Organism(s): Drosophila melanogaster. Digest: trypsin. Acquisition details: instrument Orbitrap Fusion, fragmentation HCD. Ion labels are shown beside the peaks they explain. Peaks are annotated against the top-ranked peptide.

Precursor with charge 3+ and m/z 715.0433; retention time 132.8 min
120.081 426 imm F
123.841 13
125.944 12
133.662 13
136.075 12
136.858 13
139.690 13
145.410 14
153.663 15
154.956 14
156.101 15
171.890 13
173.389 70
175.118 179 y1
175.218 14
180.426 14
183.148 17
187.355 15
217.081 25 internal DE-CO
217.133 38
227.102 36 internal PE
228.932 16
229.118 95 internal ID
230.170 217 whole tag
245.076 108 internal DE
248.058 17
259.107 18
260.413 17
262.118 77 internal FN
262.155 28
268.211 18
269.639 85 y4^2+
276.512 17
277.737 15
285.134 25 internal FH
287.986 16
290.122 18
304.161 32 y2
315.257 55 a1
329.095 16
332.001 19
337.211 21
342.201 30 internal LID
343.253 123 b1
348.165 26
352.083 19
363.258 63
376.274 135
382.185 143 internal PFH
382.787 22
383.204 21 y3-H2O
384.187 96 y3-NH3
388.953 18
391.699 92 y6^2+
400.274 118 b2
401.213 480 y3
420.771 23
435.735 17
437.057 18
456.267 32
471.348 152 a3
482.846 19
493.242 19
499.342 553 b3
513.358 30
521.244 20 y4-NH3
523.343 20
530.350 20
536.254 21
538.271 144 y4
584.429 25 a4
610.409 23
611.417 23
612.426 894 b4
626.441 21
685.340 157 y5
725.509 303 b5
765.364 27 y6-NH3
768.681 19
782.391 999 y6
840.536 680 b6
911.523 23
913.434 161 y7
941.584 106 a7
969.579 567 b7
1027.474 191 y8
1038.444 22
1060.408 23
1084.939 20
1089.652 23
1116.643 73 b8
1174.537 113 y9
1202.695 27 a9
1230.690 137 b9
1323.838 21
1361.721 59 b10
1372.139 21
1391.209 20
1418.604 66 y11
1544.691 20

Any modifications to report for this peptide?
Yes. Modification list: a TMT 6/10/11-plex tag on the N-terminus.

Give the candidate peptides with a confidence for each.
{"(+229.16)-LGVLIDEFNMPFHPER": "99%"}

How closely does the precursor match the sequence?
The theoretical value, m/z 715.0451, yields a relative error of -2.5 ppm.